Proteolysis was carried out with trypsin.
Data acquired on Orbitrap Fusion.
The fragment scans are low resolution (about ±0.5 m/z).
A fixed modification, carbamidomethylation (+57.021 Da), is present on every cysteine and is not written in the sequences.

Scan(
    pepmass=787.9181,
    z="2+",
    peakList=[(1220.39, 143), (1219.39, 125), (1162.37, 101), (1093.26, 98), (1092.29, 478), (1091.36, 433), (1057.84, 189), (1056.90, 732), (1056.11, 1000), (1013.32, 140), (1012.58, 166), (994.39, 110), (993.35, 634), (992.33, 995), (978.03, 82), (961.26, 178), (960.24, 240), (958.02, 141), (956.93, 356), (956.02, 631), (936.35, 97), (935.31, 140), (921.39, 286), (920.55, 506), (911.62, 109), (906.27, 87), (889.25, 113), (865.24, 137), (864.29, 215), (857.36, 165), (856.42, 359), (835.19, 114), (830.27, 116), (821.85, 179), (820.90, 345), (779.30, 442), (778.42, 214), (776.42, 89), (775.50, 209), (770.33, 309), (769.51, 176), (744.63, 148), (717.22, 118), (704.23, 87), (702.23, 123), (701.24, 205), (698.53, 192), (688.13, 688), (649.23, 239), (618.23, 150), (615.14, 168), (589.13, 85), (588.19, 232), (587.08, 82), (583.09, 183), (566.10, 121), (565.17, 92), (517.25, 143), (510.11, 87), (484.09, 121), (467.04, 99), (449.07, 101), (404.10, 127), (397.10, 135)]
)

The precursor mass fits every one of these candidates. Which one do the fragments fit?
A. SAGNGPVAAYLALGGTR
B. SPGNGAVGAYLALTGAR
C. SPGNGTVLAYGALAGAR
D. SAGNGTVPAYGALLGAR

Choice B, SPGNGAVGAYLALTGAR.

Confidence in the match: confident
Peak annotations: 404.10 = y4; 467.04 = b6-17; 484.09 = b6; 517.25 = y5; 565.17 = b7-18; 566.10 = b7-17; 583.09 = b7; 588.19 = y6; 589.13 = y6 13C; 701.24 = y7; 702.23 = y7 13C; 864.29 = y8; 865.24 = y8 13C; 935.31 = y9; 936.35 = y9 13C; 992.33 = y10; 993.35 = y10 13C; 1091.36 = y11; 1162.37 = y12; 1219.39 = y13